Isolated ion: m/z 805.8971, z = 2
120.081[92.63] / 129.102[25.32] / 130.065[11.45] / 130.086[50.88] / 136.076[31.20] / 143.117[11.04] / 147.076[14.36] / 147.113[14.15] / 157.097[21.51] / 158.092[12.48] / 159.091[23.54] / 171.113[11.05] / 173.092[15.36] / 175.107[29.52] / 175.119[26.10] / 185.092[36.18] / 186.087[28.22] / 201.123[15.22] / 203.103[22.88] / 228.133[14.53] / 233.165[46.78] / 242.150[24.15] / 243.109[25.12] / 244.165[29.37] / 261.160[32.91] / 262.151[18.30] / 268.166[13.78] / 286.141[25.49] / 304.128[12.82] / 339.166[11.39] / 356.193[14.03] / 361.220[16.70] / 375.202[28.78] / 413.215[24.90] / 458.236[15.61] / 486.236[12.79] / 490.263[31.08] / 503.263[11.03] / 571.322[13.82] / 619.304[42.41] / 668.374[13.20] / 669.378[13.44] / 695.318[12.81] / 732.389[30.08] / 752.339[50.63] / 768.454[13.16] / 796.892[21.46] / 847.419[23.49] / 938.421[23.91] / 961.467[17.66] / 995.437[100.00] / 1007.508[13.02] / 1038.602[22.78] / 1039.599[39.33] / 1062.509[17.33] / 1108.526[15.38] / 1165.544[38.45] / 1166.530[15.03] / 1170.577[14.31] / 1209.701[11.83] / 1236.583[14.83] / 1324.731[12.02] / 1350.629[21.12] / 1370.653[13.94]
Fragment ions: 120.081 -> F immonium | 129.102 -> y1-18 | 130.086 -> y1-17 | 143.117 -> int GI-28 | 147.113 -> y1 | 158.092 -> int NA-28 | 159.091 -> W immonium | 171.113 -> int GI | 186.087 -> int NA | 228.133 -> int LN | 233.165 -> a2 | 242.150 -> int AGI | 243.109 -> int NAG | 244.165 -> y2 | 261.160 -> b2 | 356.193 -> int LNAG | 375.202 -> b3 | 486.236 -> b5-17 | 503.263 -> b5 | 695.318 -> y6 | 752.339 -> y7 | 796.892 -> precursor-18^2 | 938.421 -> y8 | 995.437 -> y9 | 1108.526 -> y10 | 1165.544 -> y11 | 1236.583 -> y12 | 1350.629 -> y13
Leading candidate: FLNAGIGWGGSC[Carbamidomethyl]FPK (0.90)
Mods: carbamidomethylation on C12; Formula: C75H107N19O19S; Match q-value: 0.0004; Neutral mass: 1609.780 Da

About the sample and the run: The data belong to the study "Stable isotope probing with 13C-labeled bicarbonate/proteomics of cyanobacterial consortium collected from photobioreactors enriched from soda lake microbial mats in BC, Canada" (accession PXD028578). Derived from Phormidium sp. OSCR. The sample: material: cell pellet; treatment: 13C-bicarbonate (2% 13C); setting: stirred photobioreactor, 16:8 h light:dark. Digestion of the proteins employed trypsin. These are HCD spectra acquired on Q Exactive.